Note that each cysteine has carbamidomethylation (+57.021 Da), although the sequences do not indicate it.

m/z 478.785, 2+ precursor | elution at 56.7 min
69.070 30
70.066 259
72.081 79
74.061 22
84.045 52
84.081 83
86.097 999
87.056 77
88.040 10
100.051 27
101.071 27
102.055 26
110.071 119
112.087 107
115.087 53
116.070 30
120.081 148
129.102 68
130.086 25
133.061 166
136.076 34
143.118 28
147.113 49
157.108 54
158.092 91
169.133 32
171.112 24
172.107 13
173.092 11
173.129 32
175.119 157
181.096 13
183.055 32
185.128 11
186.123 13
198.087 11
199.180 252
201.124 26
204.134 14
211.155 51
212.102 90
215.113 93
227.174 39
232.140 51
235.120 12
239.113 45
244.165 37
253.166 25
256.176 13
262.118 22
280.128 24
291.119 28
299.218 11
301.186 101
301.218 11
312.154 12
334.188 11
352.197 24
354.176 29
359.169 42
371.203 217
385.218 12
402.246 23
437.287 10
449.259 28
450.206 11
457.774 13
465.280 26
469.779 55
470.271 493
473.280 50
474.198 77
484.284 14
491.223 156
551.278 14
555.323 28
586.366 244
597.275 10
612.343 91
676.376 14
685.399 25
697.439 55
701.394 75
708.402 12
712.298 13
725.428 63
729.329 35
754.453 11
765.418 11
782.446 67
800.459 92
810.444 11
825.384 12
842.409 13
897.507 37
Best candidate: RVDIAGLGR
Probability correct: 99%
Modifications: none | Molecular formula: C40H73N15O12 | Theoretical neutral mass: 955.5563 Da | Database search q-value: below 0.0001 | Protein match: Putative pre-mRNA-splicing factor ATP-dependent RNA helicase DHX32 (Dhx32, Q8BZS9) | Measured neutral mass: 955.555 Da | Residues the ladder does not order: none
Fragment ions: 72.081 immonium V, 86.097 immonium L/I, 88.040 immonium D, 112.087 immonium R-NH3, 143.118 internal GL-CO, 157.108 y(1)-H2O, 158.092 y(1)-NH3, 171.112 internal GL, 175.119 y(1), 185.128 internal IA, 215.113 y(2)-NH3, 232.140 y(2), 256.176 b(2), 354.176 b(3)-NH3, 371.203 b(3), 385.218 y(4)-NH3, 402.246 y(4), 469.779 precursor-H2O 2+, 470.271 precursor-NH3 2+, 473.280 y(5), 484.284 b(4), 555.323 b(5), 586.366 y(6), 612.343 b(6), 701.394 y(7), 708.402 b(7)-NH3, 725.428 b(7), 754.453 a(8), 765.418 b(8)-NH3, 782.446 b(8), 800.459 y(8)

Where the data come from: The biological material was derived from Mus musculus. Sample conditions: strain: Pkd1 flox/flox; Pax8rtTA; TetOCre; material: primary kidney cell culture; extract: anti-Anks3 immunoprecipitate, 75 kDa gel band. Protein digestion was performed with trypsin. Run on Q Exactive Plus.